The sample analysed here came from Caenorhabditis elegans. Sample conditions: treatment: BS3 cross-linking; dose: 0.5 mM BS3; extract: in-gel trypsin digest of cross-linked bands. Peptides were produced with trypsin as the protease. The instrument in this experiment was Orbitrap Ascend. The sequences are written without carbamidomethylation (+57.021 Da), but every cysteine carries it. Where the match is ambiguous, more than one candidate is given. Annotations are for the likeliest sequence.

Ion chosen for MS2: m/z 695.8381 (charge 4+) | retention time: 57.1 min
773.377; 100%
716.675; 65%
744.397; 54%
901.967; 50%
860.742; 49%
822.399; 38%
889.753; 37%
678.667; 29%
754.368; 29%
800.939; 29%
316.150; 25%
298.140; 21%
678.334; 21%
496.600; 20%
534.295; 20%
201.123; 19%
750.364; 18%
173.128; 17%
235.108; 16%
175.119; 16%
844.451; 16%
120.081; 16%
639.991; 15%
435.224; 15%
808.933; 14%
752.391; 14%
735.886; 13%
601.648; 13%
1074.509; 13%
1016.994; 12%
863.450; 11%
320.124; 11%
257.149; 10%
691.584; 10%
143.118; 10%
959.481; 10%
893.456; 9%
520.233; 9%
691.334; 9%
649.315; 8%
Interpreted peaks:
mz,ion
773.38,y20+++
716.68,y18+++
744.40,y12++
901.97,y15++
860.74,y22+++
822.40,y21+++
889.75,y23+++
678.67,y17+++ isotope
754.37,y19+++
800.94,y13++
316.15,b3
298.14,b3-H2O
678.33,y17+++
496.60,y12+++
534.30,y13+++
201.12,b2
173.13,a2
175.12,y1
120.08,imm(F)
639.99,y16+++
735.89,y12-NH3++
601.65,y15+++
1074.51,y18++
1016.99,y17++
320.12,DFG internal
691.58,precursor-NH3++++
959.48,y16++
893.46,y15-NH3++
691.33,precursor-H2O++++
Match: LSDFGLDDDSDLPEFNRFPPATRR
Confidence: 0.99
Formula: C122H182N34O41
Theoretical neutral mass: 2779.3202 Da
Precursor error: +1.1 ppm
Cleavages seen: 12 of 23
Source protein: Chromosome condensation protein dpy-27 (dpy-27, P48996)
Organism: Caenorhabditis elegans
Observed mass: 2779.323 Da
Order not shown by the fragments: S10-D11, P13-R23